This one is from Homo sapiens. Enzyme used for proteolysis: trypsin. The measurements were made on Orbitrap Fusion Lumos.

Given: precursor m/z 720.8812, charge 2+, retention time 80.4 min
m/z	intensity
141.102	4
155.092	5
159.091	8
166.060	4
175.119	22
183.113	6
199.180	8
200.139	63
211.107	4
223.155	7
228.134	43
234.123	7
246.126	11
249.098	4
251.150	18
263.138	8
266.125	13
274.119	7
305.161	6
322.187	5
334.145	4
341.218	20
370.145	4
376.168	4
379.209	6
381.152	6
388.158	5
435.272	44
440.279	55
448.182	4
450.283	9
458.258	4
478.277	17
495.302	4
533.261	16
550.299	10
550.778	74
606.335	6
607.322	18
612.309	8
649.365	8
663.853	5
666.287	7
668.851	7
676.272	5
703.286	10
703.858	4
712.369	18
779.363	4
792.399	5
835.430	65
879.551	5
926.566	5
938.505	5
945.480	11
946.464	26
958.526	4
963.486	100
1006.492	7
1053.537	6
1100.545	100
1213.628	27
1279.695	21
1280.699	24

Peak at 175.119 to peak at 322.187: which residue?
The step is 147.068; phenylalanine (F) has residue mass 147.068 and matches it.

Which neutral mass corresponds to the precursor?
A neutral mass of 1439.748 Da follows from (m/z − 1.00728) × 2.

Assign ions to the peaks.
175.119: y1, 200.139: a2, 211.107: b2-17, 223.155: internal LH-28, 228.134: b2, 251.150: internal LH, 266.125: internal HQ, 305.161: y2-17, 322.187: y2, 341.218: b3, 379.209: internal LHQ, 381.152: internal HQD, 435.272: y3, 450.283: a4, 478.277: b4, 550.299: y4, 550.778: y9(2+), 606.335: b5, 607.322: y10(2+), 649.365: y5, 712.369: precursor-17(2+), 792.399: b7, 835.430: y7, 945.480: y8-18, 946.464: y8-17, 963.486: y8, 1006.492: b9, 1100.545: y9, 1213.628: y10

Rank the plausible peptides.
NLLHQDAVDLFR - 99%

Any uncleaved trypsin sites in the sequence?
No, none.

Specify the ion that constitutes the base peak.
The m/z 963.486 peak is y8, meaning the last 8 residues (QDAVDLFR), charge 1+.